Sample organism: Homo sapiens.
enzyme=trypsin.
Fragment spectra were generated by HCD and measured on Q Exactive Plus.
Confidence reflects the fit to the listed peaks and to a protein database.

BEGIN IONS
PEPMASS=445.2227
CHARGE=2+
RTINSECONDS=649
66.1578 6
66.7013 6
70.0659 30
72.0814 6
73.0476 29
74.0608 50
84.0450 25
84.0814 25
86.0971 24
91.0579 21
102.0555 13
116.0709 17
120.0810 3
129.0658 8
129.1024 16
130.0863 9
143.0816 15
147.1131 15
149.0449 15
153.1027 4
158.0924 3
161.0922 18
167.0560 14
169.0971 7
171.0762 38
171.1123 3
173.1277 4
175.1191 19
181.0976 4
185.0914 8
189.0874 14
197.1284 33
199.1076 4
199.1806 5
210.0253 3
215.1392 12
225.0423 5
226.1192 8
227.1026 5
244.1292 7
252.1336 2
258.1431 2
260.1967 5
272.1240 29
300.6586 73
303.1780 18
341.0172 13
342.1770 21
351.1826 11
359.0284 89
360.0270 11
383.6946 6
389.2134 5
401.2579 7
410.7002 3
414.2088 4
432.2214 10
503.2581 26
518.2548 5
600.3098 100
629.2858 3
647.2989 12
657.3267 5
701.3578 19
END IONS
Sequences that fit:
1) STTPAEQR: 99%
PTMs: none; Molecular formula: C35H60N12O15; Explained intensity: 53%; Bonds covered: 6 of 7; Observed mass: 888.431 Da
Fragment ions: Imm-P 70.07, Imm-T 74.06, Imm-E-H2O 84.05, Imm-E 102.06, y1-NH3 158.09, a2 161.09, int(PA) 169.10, b2-H2O 171.08, int(TP-CO) 171.11, y1 175.12, int(TP-H2O) 181.10, b2 189.09, int(TP) 199.11, y4^2 252.13, b3-H2O 272.12, y5^2 300.66, y2 303.18, y6-H2O^2 342.18, y6^2 351.18, y3-H2O 414.21, y3 432.22, y4 503.26, y5 600.31, y6 701.36